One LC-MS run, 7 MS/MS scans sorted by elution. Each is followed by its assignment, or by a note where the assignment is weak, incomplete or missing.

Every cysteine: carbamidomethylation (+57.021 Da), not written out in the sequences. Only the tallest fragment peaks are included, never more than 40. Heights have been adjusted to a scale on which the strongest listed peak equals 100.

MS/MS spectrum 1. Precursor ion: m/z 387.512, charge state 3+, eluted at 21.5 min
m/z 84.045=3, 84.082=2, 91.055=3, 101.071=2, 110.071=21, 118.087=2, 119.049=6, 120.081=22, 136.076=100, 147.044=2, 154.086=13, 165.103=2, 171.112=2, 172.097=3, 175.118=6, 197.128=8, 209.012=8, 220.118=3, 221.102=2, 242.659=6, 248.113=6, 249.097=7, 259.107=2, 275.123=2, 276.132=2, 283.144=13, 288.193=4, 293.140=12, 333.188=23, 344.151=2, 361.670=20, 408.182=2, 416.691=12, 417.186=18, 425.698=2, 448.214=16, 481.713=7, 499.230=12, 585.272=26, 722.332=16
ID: YFQHHDGTR
Confidence: almost certain
Modified residues: none; Formula: C51H69N17O15; Theoretical neutral mass: 1159.5159 Da; Order not fixed by the main ion series: G7-T8
Peak identities: Q-NH3 immonium at 84.045 | Q immonium at 101.071 | H immonium at 110.071 | F immonium at 120.081 | Y immonium at 136.076 | y1 at 175.118 | int HH at 275.123 | int FQ at 276.132 | a2 at 283.144 | y5^2 at 293.140 | y3 at 333.188 | y6^2 at 361.670 | y7-H2O^2 at 416.691 | y7-NH3^2 at 417.186 | y7^2 at 425.698 | y4 at 448.214 | y8^2 at 499.230 | y5 at 585.272 | y6 at 722.332

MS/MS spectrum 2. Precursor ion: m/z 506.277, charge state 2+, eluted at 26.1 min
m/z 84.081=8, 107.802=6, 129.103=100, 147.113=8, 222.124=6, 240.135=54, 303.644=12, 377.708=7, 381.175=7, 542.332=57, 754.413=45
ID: KEHGKAWR
Confidence: about even
Peak identities: K-NH3 immonium at 84.081 | b2-H2O at 240.135 | y6^2 at 377.708 | y6 at 754.413

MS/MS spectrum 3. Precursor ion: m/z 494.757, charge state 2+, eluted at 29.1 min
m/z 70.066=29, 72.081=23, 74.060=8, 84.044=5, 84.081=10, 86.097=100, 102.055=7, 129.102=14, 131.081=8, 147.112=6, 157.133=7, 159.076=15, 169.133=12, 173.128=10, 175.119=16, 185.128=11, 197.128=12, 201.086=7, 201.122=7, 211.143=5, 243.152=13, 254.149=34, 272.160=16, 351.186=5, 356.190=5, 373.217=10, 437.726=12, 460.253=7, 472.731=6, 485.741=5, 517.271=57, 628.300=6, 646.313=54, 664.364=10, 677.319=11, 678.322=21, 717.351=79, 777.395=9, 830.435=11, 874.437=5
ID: ASLAEGSPTR
Confidence: almost certain
Modified residues: none; Formula: C40H69N13O16; Theoretical neutral mass: 987.4985 Da; Order not fixed by the main ion series: A1-S2, P8-T9
Peak identities: P immonium at 70.066 | T immonium at 74.060 | E-H2O immonium at 84.044 | L/I immonium at 86.097 | E immonium at 102.055 | a2 at 131.081 | int LA-CO at 157.133 | b2 at 159.076 | int SL-CO at 173.128 | y1 at 175.119 | int LA at 185.128 | int AE at 201.086 | int SL at 201.122 | b3-H2O at 254.149 | b3 at 272.160 | y3-NH3 at 356.190 | y3 at 373.217 | y4 at 460.253 | y5 at 517.271 | y6-H2O at 628.300 | y6 at 646.313 | y7 at 717.351 | y8 at 830.435

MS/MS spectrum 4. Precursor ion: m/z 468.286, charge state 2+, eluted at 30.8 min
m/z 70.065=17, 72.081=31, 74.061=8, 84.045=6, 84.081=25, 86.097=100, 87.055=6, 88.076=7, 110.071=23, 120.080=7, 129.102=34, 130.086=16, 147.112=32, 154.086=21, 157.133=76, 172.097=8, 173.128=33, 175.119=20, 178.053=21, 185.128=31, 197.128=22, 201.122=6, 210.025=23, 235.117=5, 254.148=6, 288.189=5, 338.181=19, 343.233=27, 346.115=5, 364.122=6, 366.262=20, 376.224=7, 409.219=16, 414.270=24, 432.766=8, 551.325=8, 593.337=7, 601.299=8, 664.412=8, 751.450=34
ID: ALSLHAPVK
Confidence: almost certain
Modified residues: none; Formula: C43H74N12O11; Theoretical neutral mass: 934.5600 Da; Order not fixed by the main ion series: P7-V8
Peak identities: P immonium at 70.065 | V immonium at 72.081 | K-NH3 immonium at 84.081 | L/I immonium at 86.097 | H immonium at 110.071 | y1-H2O at 129.102 | y1-NH3 at 130.086 | y1 at 147.112 | a2 at 157.133 | int LS-CO at 173.128 | b2 at 185.128 | int PV at 197.128 | int LS at 201.122 | b3-H2O at 254.148 | int SLH at 338.181 | y3 at 343.233 | y7^2 at 376.224 | int SLHA at 409.219 | y4 at 414.270 | y8^2 at 432.766 | y5 at 551.325 | b6 at 593.337 | y6 at 664.412 | y7 at 751.450

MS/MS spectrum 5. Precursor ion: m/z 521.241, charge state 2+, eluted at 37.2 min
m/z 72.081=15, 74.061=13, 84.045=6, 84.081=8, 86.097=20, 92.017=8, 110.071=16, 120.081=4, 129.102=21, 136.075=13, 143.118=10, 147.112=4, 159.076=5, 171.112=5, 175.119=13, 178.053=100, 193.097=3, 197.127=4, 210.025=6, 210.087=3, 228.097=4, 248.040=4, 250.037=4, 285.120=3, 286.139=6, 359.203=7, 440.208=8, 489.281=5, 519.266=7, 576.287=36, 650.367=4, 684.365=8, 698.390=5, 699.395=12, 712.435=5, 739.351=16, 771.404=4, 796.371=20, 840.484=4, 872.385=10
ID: GSTGYGSAWR
Confidence: almost certain
Modified residues: none; Formula: C45H64N14O15; Theoretical neutral mass: 1040.4676 Da; Order not fixed by the main ion series: G1-T3, S7-W9
Peak identities: T immonium at 74.061 | Y immonium at 136.075 | y1 at 175.119 | b3-H2O at 228.097 | b4-H2O at 285.120 | y8-H2O^2 at 440.208 | y4 at 519.266 | y5 at 576.287 | y6 at 739.351 | y7 at 796.371

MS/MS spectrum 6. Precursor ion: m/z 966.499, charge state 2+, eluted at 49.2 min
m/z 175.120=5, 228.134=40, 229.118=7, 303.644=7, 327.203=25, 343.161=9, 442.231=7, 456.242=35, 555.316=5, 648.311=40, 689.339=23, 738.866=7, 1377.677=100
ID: INVEVPFDELKPNFDR
Confidence: highly likely
Modified residues: none; Formula: C88H134N22O27; Theoretical neutral mass: 1930.9789 Da; Order not fixed by the main ion series: I1-N2, P6-K11, P12-D15
Peak identities: y1 at 175.120 | b2 at 228.134 | int VE at 229.118 | b3 at 327.203 | int NVE at 343.161 | int NVEV at 442.231 | b4 at 456.242 | b5 at 555.316 | y5 at 648.311 | y11^2 at 689.339 | y12^2 at 738.866 | y11 at 1377.677

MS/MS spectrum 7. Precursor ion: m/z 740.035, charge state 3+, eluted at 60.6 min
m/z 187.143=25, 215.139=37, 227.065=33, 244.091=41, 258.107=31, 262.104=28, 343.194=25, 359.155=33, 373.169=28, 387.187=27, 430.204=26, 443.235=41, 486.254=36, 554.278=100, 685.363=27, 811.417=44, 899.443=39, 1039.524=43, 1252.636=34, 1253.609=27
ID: LTGDVPDLLDAAAYAQLTQEN
Confidence: highly likely
Modified residues: none; Formula: C96H152N24O36; Theoretical neutral mass: 2217.0801 Da; Order not fixed by the main ion series: L1-T2, G3-D4, P6-L8, L9-D10, Y14-Q19, E20-N21
Peak identities: a2 at 187.143 | b2 at 215.139 | y2-H2O at 244.091 | int QE at 258.107 | y2 at 262.104 | int QLT at 343.194 | int TQE at 359.155 | int TGDV at 373.169 | b4 at 387.187 | b5 at 486.254 | int PDLLD at 554.278 | b8 at 811.417 | b10 at 1039.524 | b13 at 1252.636

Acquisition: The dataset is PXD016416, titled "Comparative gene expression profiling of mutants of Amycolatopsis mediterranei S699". The sample was obtained from Amycolatopsis mediterranei S699. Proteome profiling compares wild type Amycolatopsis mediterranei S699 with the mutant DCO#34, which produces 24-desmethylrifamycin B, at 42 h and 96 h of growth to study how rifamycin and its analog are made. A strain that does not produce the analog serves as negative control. Sample conditions: material: cells. The sample was digested using trypsin. Measured on Q Exactive.